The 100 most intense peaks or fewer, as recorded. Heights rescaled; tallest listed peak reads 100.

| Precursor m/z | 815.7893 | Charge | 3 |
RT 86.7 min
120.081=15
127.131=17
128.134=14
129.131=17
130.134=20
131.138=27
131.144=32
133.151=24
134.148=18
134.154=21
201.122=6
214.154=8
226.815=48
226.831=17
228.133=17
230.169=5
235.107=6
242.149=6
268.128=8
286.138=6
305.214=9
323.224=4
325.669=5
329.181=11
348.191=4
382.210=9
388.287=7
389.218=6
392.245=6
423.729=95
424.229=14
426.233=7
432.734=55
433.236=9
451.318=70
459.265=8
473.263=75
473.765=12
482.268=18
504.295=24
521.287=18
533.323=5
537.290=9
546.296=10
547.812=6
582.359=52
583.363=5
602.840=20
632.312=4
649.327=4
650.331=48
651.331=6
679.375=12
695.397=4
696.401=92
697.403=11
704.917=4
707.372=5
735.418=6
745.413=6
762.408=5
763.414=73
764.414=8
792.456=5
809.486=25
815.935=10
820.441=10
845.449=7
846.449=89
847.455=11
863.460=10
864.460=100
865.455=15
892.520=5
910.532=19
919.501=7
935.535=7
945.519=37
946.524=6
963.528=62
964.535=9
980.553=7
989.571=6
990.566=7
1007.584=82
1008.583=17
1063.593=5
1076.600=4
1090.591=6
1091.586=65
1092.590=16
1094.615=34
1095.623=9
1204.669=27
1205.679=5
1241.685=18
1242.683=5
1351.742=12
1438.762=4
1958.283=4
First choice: [TMTpro]-SEELTVQLFSPTINMK[TMTpro]
ID confidence: almost certain, 99%
Mods: a TMTpro tag on the N-terminus and a TMTpro tag on K16 | Elemental formula: C97[13C]14H183N21[15N]4O33S | Explained intensity: 73% | Bonds covered: 15 of 15 | Protein match: Lipoprotein (Bd1981, Q6MLM6) | Protein's organism: Bdellovibrio bacteriovorus | Neutral mass: 2444.346 Da
Fragment ions: 451.318 = y1 | 582.359 = y2 | 696.401 = y3 | 809.486 = y4 | 910.532 = y5 | 1007.584 = y6 | 504.295 = y6(2+) | 1094.615 = y7 | 547.812 = y7(2+) | 1241.685 = y8 | 392.245 = b1 | 521.287 = b2 | 650.331 = b3 | 763.414 = b4 | 864.460 = b5 | 963.528 = b6 | 1091.586 = b7 | 1204.669 = b8 | 1351.742 = b9 | 1438.762 = b10 | 679.375 = y3-NH3 | 792.456 = y4-NH3 | 892.520 = y5-H2O | 989.571 = y6-H2O | 990.566 = y6-NH3 | 1076.600 = y7-H2O | 632.312 = b3-H2O | 846.449 = b5-H2O | 945.519 = b6-H2O | 735.418 = a4 | 935.535 = a6 | 1063.593 = a7 | 201.122 = internal TV | 214.154 = internal QL-CO | 228.133 = internal VQ | 235.107 = internal FS | 242.149 = internal QL | 268.128 = internal SPT-H2O | 286.138 = internal SPT | 329.181 = internal TVQ | 348.191 = internal LFS | 389.218 = internal QLF | 426.233 = internal PTIN | 120.081 = immonium F | 305.214 = tag ion | 127.131 = tag reporter | 128.134 = tag reporter | 129.131 = tag reporter | 130.134 = tag reporter | 131.138 = tag reporter | 131.144 = tag reporter | 133.151 = tag reporter | 134.148 = tag reporter | 134.154 = tag reporter | 583.363 = y2 M+1 | 651.331 = b3 M+1 | 697.403 = y3 M+1 | 764.414 = b4 M+1 | 847.455 = b5-H2O M+1 | 946.524 = b6-H2O M+1 | 964.535 = b6 M+1 | 1008.583 = y6 M+1 | 1092.590 = b7 M+1 | 1095.623 = y7 M+1 | 1205.679 = b8 M+1 | 1242.683 = y8 M+1

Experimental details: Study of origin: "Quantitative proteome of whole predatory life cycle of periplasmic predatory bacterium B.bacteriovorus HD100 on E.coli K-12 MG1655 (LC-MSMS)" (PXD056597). The sample under study is from Bdellovibrio bacteriovorus HD100. The sample: strain: HD100 and K-12 MG1655; material: cell pellet; genotype: wild type; medium: Ca/HEPES buffer. The digest was prepared with trypsin. Spectra from Orbitrap Fusion Lumos.